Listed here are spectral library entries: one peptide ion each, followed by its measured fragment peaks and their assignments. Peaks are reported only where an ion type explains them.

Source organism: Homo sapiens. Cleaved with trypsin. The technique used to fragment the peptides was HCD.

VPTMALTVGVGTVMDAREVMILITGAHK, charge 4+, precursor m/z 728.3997
110.072[453] "immonium H"
129.103[290] "y1-H2O"
130.087[58] "y1-NH3"
147.114[53] "y1"
157.098[157] "internal-VG"
169.135[142] "a2"
171.114[50] "internal-PT-CO"
173.130[253] "internal-TV-CO"
181.098[147] "internal-PT-H2O"
197.130[151] "b2"
199.109[74] "internal-PT"
199.181[160] "internal-IL-CO"
201.124[51] "internal-TV"
209.105[132] "internal-AH"
227.177[70] "internal-IL"
266.128[64] "internal-GAH"
266.163[514] "y2-H2O"
284.173[377] "y2"
298.176[54] "b3"
312.139[164] "internal-PTM-H2O"
330.151[164] "internal-PTM"
367.175[239] "internal-TGAH"
401.187[326] "internal-PTMA"
412.233[369] "y4"
456.261[59] "internal-AREV"
495.269[225] "y5-H2O"
500.258[213] "b5"
513.281[999] "y5"
608.358[182] "y6-H2O"
613.344[236] "b6"
626.366[886] "y6"
696.379[777] "b7-H2O"
714.390[267] "b7"
719.920[295] "y13(2+)"
721.436[65] "y7-H2O"
739.456[624] "y7"
795.450[202] "b8-H2O"
813.469[144] "b8"
842.949[184] "y15(2+)"
843.459[211] "y15(2+) 13C"
852.461[264] "b9-H2O"
870.479[184] "b9"
892.484[58] "y16(2+)"
962.518[127] "y18-H2O(2+)"
971.525[183] "y18(2+)"
983.578[64] "y9"
1040.570[64] "y20-H2O(2+)"
1041.073[120] "y20-H2O(2+) 13C"
1049.566[77] "y20(2+)"
1050.060[117] "y20(2+) 13C"
1373.752[50] "b27-H2O(2+)"
Est. probability: 0.99